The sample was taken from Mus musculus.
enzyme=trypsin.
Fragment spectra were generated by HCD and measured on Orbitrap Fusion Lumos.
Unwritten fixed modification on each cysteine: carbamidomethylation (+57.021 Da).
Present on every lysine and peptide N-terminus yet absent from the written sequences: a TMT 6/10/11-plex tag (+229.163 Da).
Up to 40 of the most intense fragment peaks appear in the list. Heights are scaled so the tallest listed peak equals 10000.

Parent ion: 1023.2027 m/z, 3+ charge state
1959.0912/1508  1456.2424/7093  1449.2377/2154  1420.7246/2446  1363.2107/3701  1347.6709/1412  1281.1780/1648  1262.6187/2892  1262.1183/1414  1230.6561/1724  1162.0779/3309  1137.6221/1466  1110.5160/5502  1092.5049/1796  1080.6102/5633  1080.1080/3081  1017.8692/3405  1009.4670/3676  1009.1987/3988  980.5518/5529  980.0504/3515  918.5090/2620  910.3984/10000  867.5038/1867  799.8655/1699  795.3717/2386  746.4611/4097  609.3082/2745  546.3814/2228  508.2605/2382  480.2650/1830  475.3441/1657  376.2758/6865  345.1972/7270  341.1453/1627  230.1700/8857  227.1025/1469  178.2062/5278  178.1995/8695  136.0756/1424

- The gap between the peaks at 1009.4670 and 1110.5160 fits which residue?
  Gap 101.0490: threonine (T), residue mass 101.0477.

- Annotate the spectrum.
  376.2758 is y1+ +K; 475.3441 is y2+ +V; 546.3814 is y3+ +A; 746.4611 is y5+ +AE; 918.5090 is y7+ +GD; 345.1972 is b1+ +D; 508.2605 is b2+ +Y; 609.3082 is b3+ +T; 795.3717 is b5+ +GE; 910.3984 is b6+ +D; 1009.4670 is b7+ +V; 1110.5160 is b8+ +T; 1092.5049 is b8-H2O+; 480.2650 is a2+; 341.1453 is int PEN; 136.0756 is immonium Y; 230.1700 is whole tag

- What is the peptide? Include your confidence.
  DYTGEDVTPENFLAVLRGDAEAVK [0.99]

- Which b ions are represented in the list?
  b1, b2, b3, b5, b6, b7 and b8.

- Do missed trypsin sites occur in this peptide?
  Yes, 1; the enzyme did not cut after R17.

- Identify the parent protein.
  Legumain (Lgmn, O89017), residues 104 to 127.

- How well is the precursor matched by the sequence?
  Referenced to the computed m/z of 1023.2045, the error is -1.7 ppm.